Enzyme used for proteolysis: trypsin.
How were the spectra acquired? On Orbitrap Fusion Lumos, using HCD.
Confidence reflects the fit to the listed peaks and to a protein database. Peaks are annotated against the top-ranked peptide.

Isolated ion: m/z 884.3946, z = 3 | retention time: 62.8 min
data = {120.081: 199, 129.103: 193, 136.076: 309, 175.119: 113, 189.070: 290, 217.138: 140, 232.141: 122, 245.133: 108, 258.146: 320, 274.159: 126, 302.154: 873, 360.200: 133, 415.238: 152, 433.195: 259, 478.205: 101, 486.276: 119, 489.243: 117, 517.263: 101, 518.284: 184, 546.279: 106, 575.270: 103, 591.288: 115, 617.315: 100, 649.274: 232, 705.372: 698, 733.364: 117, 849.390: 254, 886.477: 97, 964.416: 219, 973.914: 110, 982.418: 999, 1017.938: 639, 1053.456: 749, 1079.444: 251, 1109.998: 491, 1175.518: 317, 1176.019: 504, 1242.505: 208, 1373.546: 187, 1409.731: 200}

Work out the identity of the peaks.
175.12 = y1, 232.14 = y2, 360.20 = y3, 489.24 = y4, 649.27 = y5, 849.39 = y7, 964.42 = y8, 1079.44 = y9, 1242.51 = y10, 1373.55 = y11, 982.42 = y17++, 1017.94 = y18++, 1053.46 = y19++, 1110.00 = y20++, 1175.52 = y21++, 189.07 = b2, 302.15 = b3, 433.20 = b4, 546.28 = b5, 617.32 = b6, 973.91 = y17-NH3++, 274.16 = a3, 518.28 = a5, 217.14 = internal IM-CO, 245.13 = internal IM, 415.24 = internal GIML, 478.21 = internal PAGHD, 591.29 = internal PAGHDI, 136.08 = Y immonium, 1176.02 = y21++ 13C

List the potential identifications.
MGIMLAAPAGHDIMYDDSLC[+57.0215]EQGR
Confidence: very strong
Alternatives: none close

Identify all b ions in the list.
b2, b3, b4, b5 and b6.